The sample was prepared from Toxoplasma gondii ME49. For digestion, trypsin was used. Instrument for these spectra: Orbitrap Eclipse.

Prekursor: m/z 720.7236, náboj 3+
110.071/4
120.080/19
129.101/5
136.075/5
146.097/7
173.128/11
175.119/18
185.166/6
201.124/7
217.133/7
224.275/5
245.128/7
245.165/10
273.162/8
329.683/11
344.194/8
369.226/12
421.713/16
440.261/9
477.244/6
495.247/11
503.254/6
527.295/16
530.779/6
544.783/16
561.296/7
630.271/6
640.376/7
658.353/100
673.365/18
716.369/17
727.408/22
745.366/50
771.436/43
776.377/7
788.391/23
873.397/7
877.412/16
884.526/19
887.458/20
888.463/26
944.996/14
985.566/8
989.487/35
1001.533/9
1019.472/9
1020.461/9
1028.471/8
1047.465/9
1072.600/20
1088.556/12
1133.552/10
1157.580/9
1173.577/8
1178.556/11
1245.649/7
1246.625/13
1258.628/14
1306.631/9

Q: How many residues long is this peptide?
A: Peptide length = 19 residues.

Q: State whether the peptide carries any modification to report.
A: Modifications to report: none.

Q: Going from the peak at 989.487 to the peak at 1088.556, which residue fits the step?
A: The peaks are 99.069 apart, matching valine (V) with residue mass 99.068.

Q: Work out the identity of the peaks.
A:
  175.119 y1
  561.296 y5
  658.353 y6
  329.683 y6(2+)
  771.436 y7
  884.526 y8
  985.566 y9
  1072.600 y10
  745.366 b6
  421.713 b7(2+)
  989.487 b8
  495.247 b8(2+)
  1088.556 b9
  544.783 b9(2+)
  1157.580 b10-18
  1258.628 b11-18
  173.128 internal-SL-28
  201.124 internal-SL
  217.133 internal-PF-28
  245.128 internal-PF
  120.080 imm F

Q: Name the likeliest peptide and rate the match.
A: RDWSSLPFVSTLLPSGLER [0.99]

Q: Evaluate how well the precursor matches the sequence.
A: Against the calculated m/z of 720.7198, the error is +5.3 ppm.